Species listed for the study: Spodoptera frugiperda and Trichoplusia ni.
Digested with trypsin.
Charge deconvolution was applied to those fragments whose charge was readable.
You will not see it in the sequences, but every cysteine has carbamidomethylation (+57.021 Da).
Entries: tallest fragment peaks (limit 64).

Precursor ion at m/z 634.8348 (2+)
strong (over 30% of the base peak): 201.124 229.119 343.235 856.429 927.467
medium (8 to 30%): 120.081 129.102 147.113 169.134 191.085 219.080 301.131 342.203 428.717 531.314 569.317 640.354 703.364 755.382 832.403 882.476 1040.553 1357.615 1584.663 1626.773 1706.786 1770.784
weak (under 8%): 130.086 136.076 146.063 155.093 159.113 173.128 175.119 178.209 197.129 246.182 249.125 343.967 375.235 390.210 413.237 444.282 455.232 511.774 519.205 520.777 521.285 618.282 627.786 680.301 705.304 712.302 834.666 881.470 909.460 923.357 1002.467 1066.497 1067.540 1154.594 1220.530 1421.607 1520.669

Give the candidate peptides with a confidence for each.
DLLATDAGHSLR [99%]

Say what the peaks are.
y(1): 175.12
a(2): 201.12
b(2): 229.12
b(3): 342.20
y(3): 375.24
b(4): 413.24
y(8)++: 428.72
y(9)-H2O++: 455.23
y(10)-H2O++: 511.77
y(10)++: 520.78
y(5): 569.32
y(6): 640.35
y(7): 755.38
y(8): 856.43
y(9)-H2O: 909.46
y(9): 927.47
y(10): 1040.55

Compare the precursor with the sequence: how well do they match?
Error in ppm: +2.3 (calculated m/z 634.8333).

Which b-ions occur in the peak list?
b2, b3 and b4.

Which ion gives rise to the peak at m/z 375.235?
Assignment for m/z 375.235: y(3), i.e. the last 3 residues (SLR), charge 1+.